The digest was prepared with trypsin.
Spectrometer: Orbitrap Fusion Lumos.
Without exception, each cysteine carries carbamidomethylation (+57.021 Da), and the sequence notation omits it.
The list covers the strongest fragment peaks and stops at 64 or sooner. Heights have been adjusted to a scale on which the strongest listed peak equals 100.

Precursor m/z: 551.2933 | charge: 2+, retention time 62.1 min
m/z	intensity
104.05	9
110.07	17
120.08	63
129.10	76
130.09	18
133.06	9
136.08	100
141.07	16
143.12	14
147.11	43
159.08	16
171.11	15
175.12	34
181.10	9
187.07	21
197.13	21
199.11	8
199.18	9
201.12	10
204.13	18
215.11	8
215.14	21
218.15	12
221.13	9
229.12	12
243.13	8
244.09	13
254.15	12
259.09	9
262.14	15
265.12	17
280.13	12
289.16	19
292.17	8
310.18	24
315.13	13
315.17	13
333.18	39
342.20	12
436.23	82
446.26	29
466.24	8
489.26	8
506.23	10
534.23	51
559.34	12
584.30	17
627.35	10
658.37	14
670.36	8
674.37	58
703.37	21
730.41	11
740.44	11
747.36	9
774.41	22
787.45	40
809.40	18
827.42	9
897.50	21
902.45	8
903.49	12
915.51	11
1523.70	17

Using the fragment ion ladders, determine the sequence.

The neutral mass of the precursor (m/z 551.2933, 2+) is 1100.572 Da.

The y-ion series, read from the C-terminus, with a start of 19.018 (water plus a proton):
y1 147.11: +128.09 = K
y2 262.14: +115.03 = D
y3 333.18: +71.04 = A
y4 446.26: +113.08 = L/I
y5 559.34: +113.08 = L/I
y6 674.37: +115.03 = D
y7 787.45: +113.08 = L/I
y8 915.51: +128.06 = Q
Intact peptide (MH+) less the final y ion: 186.07 = a gap that fits W, or A + D, or E + G (order open)

For the b series, read from the N-terminus and start from a proton (1.007):
b ion 187.07: +186.06 = a gap that fits W, or A + D, or E + G (order open)
b ion 315.13: +128.06 = Q

These steps get as far as {186.06}QLDLLADK, leaving the gaps open. L = Leu or Ile.

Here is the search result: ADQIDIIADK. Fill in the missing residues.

186.06 Da is AD, whose residues add up to 186.064.
Total: 1100.571 Da calculated, 1100.572 Da from the precursor.

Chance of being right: 99%
Identified fragments: [(129.10, "y1-H2O"), (674.37, "y6"), (147.11, "y1"), (787.45, "y7"), (333.18, "y3"), (446.26, "y4"), (897.50, "y8-H2O"), (187.07, "b2"), (130.09, "y1-NH3"), (159.08, "a2"), (262.14, "y2"), (315.13, "b3"), (315.17, "y3-H2O"), (559.34, "y5"), (342.20, "internal IDI"), (915.51, "y8")]